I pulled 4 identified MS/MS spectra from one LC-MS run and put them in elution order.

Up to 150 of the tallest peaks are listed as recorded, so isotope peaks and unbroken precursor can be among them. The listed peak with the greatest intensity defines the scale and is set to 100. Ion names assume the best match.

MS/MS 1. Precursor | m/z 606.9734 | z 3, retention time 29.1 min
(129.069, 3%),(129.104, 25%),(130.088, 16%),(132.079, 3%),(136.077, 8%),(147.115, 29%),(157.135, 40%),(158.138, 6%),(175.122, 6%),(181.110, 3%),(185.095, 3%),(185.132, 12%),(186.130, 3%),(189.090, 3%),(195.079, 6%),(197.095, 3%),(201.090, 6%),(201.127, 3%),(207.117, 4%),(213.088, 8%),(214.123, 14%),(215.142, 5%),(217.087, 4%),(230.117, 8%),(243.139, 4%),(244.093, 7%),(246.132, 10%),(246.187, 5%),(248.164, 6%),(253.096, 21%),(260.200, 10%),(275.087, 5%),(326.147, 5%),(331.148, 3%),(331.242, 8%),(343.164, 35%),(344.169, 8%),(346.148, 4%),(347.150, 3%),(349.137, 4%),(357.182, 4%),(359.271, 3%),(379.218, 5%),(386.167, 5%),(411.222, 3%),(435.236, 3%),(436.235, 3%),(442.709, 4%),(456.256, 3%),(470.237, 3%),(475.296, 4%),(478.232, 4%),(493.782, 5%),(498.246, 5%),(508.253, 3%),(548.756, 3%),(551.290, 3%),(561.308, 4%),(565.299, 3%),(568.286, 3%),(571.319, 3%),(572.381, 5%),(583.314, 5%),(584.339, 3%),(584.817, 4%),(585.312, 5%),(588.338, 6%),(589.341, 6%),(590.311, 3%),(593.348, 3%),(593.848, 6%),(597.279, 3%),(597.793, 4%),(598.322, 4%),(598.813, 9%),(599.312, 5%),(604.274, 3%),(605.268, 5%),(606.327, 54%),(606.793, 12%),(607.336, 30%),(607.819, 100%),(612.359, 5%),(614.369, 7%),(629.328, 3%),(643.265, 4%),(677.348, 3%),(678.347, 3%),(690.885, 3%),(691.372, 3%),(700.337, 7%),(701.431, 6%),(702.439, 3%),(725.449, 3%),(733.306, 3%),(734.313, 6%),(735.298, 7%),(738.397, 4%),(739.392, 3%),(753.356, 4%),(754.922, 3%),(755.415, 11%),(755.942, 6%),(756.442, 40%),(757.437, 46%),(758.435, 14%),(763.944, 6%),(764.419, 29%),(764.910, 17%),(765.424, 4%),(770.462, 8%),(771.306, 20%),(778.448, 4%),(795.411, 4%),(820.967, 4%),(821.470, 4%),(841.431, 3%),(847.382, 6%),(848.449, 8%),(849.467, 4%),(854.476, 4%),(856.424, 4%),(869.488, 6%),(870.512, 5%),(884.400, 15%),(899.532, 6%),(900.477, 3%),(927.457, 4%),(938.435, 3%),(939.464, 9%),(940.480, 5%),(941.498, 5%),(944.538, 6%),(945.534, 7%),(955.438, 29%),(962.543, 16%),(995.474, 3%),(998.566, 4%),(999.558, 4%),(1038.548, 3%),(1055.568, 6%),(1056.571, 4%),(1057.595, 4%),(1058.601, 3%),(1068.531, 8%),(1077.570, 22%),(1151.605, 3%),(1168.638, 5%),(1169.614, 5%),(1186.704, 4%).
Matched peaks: 147.115 y1, 129.104 y1-18, 130.088 y1-17, 230.117 b2, 213.088 b2-17, 1055.568 y9, 248.164 y2, 941.498 y8, 612.359 y5, 326.147 b3-18, 1168.638 y10, 854.476 y7, 795.411 y13(2+), 1056.571 y9 iso1, 584.817 y10(2+), 475.296 y4, 725.449 y6, 1038.548 y9-17, 1151.605 y10-17
Matches:
  TQNC(cam)FLNSEIHQVTK (prob. 90%)
Formula: C77H123N23O26S; Theoretical neutral mass: 1817.8730 Da; Measured neutral mass: 1817.898 Da; Residues whose order the peaks leave open: T1-Q2, N3-F5, Q12-V13

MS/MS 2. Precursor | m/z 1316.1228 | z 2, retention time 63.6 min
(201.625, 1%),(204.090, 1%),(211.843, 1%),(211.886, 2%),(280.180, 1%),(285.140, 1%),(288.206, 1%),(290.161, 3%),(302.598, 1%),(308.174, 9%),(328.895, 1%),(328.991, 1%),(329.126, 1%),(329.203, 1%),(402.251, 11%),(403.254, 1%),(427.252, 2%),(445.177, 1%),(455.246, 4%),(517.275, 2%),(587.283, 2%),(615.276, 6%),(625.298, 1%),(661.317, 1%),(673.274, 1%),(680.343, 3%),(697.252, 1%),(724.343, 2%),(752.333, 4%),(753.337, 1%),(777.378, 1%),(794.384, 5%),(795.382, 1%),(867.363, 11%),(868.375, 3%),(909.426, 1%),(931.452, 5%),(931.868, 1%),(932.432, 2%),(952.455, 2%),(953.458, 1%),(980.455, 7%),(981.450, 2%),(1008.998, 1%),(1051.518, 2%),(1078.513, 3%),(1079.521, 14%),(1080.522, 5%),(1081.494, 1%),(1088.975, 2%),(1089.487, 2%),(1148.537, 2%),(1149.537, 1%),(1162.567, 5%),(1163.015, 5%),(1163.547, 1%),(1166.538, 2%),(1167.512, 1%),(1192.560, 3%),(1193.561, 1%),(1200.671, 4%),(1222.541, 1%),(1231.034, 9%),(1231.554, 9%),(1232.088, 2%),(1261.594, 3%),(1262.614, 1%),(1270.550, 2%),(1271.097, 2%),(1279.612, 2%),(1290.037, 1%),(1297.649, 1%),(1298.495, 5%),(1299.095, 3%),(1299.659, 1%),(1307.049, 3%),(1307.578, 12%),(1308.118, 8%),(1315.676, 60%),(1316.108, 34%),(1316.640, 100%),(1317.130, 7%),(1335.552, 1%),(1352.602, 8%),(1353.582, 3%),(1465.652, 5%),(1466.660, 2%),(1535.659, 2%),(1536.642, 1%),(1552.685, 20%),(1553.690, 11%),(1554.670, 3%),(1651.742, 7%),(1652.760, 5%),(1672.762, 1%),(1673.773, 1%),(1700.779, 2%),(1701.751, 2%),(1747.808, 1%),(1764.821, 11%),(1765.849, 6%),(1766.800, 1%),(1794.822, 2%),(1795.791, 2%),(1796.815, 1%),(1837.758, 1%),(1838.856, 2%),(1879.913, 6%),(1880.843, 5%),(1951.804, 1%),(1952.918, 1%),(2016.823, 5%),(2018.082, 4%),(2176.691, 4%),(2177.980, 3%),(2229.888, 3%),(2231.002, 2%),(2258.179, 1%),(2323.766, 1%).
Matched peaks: 1316.108 precursor(2+), 1552.685 y12, 1079.521 b9, 1307.578 precursor-17(2+), 402.251 y3, 1553.690 y12 iso1, 867.363 b7, 1764.821 y14, 308.174 b3, 1231.034 y19(2+), 1352.602 y10, 1651.742 y13, 980.455 b8, 1879.913 y15, 615.276 b5, 1080.522 b9 iso1, 931.452 y7, 794.384 y6, 1465.652 y11, 455.246 b4, 752.333 b6, 1192.560 y9, 290.161 b3-18, 680.343 y5, 1078.513 y8, 1261.594 b11-18, 952.455 a8, 1535.659 b13-18, 724.343 y11-18(2+), 981.450 b8 iso1, 1051.518 a9, 1700.779 b14, 1148.537 b10-18, 1466.660 y11 iso1, 1279.612 b11, 517.275 y4, 1166.538 b10, 1088.975 y17(2+), 427.252 a4, 587.283 a5, 795.382 y6 iso1, 1335.552 y10-17, 1193.561 y9 iso1, 288.206 y2, 1222.541 y19-17(2+), 1149.537 b10-18 iso1, 1536.642 b13-17, 1008.998 y16(2+), 1747.808 y14-17, 403.254 y3 iso1, 753.337 b6 iso1, 953.458 a8 iso1, 280.180 a3
Matches:
  GIHFC(cam)HDLVSLC(cam)NFHNYDNLR (prob. 99%)
Formula: C115H167N35O33S2; Theoretical neutral mass: 2630.1907 Da; Measured neutral mass: 2630.231 Da; Residues whose order the peaks leave open: G1-I2, L20-R21

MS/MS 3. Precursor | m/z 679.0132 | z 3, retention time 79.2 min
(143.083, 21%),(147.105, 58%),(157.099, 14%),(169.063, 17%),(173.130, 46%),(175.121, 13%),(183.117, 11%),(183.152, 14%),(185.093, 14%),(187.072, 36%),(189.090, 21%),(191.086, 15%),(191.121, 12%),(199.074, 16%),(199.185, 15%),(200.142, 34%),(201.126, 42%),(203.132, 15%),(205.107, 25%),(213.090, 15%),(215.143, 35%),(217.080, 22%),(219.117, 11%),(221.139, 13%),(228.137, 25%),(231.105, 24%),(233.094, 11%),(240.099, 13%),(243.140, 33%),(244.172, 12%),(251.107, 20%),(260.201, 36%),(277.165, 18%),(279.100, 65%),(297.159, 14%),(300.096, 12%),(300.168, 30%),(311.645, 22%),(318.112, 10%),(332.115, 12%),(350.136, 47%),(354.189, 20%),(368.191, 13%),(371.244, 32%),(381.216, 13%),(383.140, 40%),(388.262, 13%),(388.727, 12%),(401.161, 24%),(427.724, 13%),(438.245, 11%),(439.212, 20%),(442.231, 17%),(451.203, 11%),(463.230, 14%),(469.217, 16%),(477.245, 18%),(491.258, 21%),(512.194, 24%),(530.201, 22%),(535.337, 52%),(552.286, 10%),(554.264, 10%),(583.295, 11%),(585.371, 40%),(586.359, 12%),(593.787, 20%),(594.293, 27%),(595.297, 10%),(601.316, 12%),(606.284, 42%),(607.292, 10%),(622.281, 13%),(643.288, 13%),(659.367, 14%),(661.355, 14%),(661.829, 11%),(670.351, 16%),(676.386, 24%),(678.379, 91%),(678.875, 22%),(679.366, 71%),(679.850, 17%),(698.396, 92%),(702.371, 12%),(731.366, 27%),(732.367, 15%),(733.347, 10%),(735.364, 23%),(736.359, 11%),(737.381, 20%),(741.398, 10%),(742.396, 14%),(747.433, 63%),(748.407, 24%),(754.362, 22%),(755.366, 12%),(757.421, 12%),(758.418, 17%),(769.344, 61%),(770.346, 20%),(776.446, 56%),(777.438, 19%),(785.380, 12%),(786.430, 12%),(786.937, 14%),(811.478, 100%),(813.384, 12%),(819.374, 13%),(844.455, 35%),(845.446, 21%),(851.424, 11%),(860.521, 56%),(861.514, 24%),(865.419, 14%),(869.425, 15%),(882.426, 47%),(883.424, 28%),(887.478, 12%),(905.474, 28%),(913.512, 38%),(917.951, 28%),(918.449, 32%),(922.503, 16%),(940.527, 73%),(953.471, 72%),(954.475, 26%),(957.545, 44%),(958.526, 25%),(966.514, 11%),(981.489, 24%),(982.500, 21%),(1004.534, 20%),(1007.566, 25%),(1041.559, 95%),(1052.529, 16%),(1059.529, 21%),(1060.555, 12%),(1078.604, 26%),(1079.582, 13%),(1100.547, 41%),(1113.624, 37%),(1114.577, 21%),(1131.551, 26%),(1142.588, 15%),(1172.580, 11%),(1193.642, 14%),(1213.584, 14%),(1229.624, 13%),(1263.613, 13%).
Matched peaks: 953.471 y8, 769.344 y6, 882.426 y7, 173.130 a2, 201.126 b2, 606.284 y5, 1100.547 y9, 918.449 y15(2+) iso1, 917.951 y15(2+), 883.424 y7 iso1, 954.475 y8 iso1, 491.258 y4, 770.346 y6 iso1, 477.245 y8(2+), 869.425 y14(2+), 865.419 y7-17, 183.117 b2-18, 607.292 y5 iso1
Matches:
  ISPLC(cam)HNLFALYDENTK (prob. 90%)
Formula: C91H139N23O28S; Theoretical neutral mass: 2033.9881 Da; Measured neutral mass: 2034.018 Da; Residues whose order the peaks leave open: I1-S2, L4-L8, E14-K17

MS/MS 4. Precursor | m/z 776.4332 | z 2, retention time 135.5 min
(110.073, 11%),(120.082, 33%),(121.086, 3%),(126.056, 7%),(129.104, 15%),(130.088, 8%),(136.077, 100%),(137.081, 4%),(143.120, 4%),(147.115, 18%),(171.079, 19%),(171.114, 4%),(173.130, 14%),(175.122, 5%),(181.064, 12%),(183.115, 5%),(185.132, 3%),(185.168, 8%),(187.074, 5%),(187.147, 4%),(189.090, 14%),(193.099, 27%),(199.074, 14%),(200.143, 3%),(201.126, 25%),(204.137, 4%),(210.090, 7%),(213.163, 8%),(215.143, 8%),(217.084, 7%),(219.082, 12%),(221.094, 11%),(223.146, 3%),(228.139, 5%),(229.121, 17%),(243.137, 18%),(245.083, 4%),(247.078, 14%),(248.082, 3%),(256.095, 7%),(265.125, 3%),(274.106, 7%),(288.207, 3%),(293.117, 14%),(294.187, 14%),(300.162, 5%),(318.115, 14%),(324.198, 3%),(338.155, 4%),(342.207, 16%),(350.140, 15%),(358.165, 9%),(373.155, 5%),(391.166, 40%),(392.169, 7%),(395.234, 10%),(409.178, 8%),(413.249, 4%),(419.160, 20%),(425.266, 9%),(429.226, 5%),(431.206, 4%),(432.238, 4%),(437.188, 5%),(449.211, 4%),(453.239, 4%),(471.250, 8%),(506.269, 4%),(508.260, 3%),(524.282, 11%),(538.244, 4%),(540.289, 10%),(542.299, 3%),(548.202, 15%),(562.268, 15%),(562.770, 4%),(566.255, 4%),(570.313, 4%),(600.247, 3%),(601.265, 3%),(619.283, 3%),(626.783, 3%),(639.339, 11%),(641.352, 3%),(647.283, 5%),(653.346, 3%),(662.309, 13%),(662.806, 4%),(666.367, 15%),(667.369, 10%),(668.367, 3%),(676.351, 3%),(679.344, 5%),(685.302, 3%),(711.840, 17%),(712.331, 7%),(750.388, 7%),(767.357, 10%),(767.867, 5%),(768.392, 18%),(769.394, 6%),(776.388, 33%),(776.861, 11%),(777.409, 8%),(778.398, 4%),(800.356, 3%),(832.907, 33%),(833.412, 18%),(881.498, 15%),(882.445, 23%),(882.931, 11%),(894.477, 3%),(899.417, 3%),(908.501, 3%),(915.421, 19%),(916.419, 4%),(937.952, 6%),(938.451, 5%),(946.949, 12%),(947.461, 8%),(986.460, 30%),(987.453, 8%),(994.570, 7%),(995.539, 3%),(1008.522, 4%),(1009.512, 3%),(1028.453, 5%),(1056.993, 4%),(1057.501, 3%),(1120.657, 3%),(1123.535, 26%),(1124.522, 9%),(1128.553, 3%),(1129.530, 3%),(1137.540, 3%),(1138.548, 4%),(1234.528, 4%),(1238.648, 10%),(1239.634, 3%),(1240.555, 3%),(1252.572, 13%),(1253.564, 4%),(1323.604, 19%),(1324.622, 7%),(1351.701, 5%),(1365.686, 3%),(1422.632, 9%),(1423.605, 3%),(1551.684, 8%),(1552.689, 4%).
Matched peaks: 201.126 b2, 768.392 y6, 881.498 y7, 173.130 a2, 110.073 H immonium, 1238.648 y10, 540.289 y4, 425.266 y3, 750.388 y6-18, 994.570 y8, 769.394 y6 iso1, 183.115 b2-18, 175.122 y1, 429.226 b4, 1351.701 y11, 432.238 y7-18(2+), 288.207 y2, 653.346 b6-18
Matches:
  SLLDELLEVDHIR (prob. 90%)
Formula: C68H114N18O23; Theoretical neutral mass: 1550.8304 Da; Measured neutral mass: 1550.852 Da; Residues whose order the peaks leave open: S1-L2, E8-V9

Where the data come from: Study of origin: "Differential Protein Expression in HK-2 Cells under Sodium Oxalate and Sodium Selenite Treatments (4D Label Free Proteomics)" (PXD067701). Derived from Homo sapiens. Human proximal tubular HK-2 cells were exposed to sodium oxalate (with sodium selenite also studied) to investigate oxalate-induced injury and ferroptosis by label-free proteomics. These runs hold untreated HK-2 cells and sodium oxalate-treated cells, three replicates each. Recorded for this sample: strain: HK-2; material: cells; treatment: sodium oxalate. Proteins were cut into peptides with trypsin. Instrument: Q Exactive (fragmentation by HCD).